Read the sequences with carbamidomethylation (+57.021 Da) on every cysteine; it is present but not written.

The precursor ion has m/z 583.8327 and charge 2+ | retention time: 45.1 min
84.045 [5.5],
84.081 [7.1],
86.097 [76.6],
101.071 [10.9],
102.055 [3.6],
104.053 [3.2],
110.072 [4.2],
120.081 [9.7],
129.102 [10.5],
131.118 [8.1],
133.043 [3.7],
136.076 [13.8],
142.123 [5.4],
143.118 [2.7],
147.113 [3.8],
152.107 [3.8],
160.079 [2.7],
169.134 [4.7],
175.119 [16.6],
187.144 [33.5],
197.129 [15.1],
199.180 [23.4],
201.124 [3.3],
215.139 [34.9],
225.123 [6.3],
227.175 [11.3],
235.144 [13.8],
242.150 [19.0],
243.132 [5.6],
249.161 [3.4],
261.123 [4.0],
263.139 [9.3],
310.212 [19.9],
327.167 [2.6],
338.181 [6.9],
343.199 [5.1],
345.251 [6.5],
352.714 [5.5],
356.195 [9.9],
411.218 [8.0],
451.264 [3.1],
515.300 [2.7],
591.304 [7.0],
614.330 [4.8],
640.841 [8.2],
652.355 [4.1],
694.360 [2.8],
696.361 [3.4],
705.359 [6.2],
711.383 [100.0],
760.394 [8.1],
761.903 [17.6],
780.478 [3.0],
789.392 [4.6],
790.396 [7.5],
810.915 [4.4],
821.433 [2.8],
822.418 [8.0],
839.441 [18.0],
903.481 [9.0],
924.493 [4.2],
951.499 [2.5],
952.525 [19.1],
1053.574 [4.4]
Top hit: LTLQPYIYR
Match probability: 0.99
Competing matches: none in contention
Elemental formula: C56H87N13O14; Monoisotopic mass: 1165.6495 Da; Bonds covered: 8 of 8; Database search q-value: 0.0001; Protein match: Peptidase M3A/M3B catalytic domain-containing protein (PSYICH_LOCUS12174, A0A9P0CY59); Protein positions: 251-259; Species: Psylliodes chrysocephalus; Observed mass: 1165.651 Da; Residues the ladder does not order: none
Fragment assignments: {"711.383": "y5", "86.097": "imm. L/I", "215.139": "b2", "187.144": "a2", "310.212": "b3-H2O", "952.525": "y7", "242.150": "int(LQ)", "839.441": "y6", "175.119": "y1", "197.129": "b2-H2O", "136.076": "imm. Y", "101.071": "imm. Q", "356.195": "y5^2", "822.418": "y6-NH3", "338.181": "y2", "84.045": "imm. Q-NH3", "343.199": "int(TLQ)", "614.330": "y4", "1053.574": "y8", "261.123": "int(PY)", "451.264": "y3", "694.360": "y5-NH3"}

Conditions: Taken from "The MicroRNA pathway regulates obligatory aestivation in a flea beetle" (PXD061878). Taxonomy: Psylliodes chrysocephalus. Sample details: material: whole body, adult females (pool of 4). Protein cleavage by trypsin. Peptides were fragmented with HCD and the spectra were recorded on Q Exactive.